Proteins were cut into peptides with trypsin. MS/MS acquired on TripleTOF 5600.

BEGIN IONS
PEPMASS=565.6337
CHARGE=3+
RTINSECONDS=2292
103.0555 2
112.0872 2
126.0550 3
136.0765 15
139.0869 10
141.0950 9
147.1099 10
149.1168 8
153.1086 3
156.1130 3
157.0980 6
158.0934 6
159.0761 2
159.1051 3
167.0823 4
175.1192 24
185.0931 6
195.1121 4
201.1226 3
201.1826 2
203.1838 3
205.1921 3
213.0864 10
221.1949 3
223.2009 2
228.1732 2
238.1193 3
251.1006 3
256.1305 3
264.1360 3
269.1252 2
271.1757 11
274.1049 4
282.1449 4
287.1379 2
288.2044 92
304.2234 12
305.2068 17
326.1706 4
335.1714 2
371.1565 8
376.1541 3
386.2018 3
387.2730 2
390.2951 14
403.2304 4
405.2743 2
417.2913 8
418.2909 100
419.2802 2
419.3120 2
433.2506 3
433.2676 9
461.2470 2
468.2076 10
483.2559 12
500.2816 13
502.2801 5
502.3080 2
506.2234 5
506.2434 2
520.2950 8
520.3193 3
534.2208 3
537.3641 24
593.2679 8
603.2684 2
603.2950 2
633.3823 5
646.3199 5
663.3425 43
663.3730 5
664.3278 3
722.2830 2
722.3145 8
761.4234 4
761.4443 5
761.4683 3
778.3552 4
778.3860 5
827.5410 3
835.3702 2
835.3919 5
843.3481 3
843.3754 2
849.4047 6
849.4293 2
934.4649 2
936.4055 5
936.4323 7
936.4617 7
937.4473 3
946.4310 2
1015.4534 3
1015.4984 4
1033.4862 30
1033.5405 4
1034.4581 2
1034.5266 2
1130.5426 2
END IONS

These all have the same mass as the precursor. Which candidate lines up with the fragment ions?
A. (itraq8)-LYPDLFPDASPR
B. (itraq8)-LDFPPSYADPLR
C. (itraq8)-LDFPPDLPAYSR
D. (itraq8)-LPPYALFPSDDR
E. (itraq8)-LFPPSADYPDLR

E
Tally of matched b and y ions: 2 for A, 4 for B, 2 for C, 3 for D and 11 for E.

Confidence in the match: almost certain
Labelled peaks: 175.1192 y1 +R | 288.2044 y2 +L | 403.2304 y3 +D | 500.2816 y4 +P | 663.3425 y5 +Y | 778.3860 y6 +D | 849.4047 y7 +A | 936.4323 y8 +S | 1033.4862 y9 +P | 1130.5426 y10 +P | 418.2909 b1 +(itraq8)-L | 158.0934 y1-NH3 | 271.1757 y2-NH3 | 386.2018 y3-NH3 | 483.2559 y4-NH3 | 646.3199 y5-NH3 | 1015.4984 y9-H2O | 390.2951 a1 | 537.3641 a2 | 157.0980 int PS-CO | 159.0761 int SA | 167.0823 int PS-H2O | 185.0931 int PS | 195.1121 int PP | 213.0864 int PD | 238.1193 int PSA-H2O | 256.1305 int PSA | 282.1449 int PPS | 326.1706 int PDL | 371.1565 int PSAD | 468.2076 int PPSAD | 534.2208 int PSADY | 112.0872 Imm-R-NH3 | 136.0765 Imm-Y